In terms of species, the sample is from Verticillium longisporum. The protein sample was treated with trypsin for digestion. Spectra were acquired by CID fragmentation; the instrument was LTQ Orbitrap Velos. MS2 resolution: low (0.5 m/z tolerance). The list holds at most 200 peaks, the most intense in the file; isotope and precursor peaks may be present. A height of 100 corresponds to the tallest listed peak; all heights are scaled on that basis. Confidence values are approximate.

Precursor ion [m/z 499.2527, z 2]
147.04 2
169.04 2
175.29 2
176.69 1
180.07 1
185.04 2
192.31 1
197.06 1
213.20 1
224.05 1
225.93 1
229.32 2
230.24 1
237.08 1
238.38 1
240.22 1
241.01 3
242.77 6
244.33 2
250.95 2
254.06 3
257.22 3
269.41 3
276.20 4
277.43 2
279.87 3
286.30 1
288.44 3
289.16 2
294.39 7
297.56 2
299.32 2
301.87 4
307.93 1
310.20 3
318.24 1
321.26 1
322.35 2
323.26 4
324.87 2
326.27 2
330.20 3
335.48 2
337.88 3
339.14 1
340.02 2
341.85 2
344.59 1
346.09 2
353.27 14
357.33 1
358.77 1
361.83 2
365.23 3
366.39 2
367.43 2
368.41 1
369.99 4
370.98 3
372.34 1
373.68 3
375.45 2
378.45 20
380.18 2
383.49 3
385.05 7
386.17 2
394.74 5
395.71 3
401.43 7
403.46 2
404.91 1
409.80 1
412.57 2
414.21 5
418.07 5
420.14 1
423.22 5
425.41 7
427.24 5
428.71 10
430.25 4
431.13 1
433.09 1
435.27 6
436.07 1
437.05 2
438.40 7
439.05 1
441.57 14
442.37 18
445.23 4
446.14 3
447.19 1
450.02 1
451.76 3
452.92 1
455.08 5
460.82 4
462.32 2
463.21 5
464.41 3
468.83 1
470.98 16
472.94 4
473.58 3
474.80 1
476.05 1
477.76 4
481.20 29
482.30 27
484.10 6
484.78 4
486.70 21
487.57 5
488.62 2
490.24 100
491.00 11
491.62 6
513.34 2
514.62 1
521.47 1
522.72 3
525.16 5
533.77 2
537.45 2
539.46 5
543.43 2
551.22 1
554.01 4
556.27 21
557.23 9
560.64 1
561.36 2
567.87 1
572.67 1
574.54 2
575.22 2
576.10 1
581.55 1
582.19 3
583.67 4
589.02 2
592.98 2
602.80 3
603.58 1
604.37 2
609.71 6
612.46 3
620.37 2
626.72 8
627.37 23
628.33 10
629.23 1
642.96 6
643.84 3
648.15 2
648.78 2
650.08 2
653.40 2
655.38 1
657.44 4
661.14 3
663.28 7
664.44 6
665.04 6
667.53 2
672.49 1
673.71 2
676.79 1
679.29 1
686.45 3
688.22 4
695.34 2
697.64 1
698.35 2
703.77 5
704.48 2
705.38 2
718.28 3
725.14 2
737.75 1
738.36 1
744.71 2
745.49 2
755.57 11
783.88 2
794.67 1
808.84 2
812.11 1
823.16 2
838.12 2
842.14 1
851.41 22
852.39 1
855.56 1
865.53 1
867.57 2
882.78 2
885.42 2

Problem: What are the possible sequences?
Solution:
1. [Formyl]-ITQADFFK (0.90)

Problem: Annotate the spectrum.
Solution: 294.39: y2+ | 353.27: b3-H2O+ | 378.45: y6++ | 428.71: y7++ | 441.57: y3+ | 442.37: b4+ | 490.24: precursor-H2O++ | 556.27: y4+ | 627.37: y5+ | 628.33: y5+ 13C | 704.48: b6+ | 755.57: y6+ | 851.41: b7+ | 852.39: b7+ 13C

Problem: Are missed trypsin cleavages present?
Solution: There are none.

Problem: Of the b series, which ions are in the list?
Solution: b4, b6 and b7.